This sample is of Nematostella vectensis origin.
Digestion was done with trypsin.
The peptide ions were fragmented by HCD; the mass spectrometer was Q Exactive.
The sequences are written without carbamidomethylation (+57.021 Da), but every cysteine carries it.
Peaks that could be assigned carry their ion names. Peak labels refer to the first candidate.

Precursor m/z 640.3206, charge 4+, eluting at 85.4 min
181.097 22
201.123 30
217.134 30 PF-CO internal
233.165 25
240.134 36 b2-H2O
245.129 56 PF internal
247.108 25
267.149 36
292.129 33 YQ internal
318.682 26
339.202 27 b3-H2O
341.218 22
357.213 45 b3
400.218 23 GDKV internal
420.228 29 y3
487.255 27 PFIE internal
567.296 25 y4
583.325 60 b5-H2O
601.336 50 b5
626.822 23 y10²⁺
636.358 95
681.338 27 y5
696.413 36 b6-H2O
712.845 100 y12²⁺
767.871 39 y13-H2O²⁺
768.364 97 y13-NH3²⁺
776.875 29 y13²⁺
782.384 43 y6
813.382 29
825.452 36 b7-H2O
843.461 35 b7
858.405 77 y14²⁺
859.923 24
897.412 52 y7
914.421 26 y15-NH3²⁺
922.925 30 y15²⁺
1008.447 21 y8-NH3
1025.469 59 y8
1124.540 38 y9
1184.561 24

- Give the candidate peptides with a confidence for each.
  1. EKVPFIEYQGDKVQDTNFCIK, 0.99

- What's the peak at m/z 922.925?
  The ion observed at m/z 922.925 is y15²⁺. It represents the last 15 residues (EYQGDKVQDTNFCIK), charge 2+.

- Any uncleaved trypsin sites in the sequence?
  2 in total, after K2 and K12.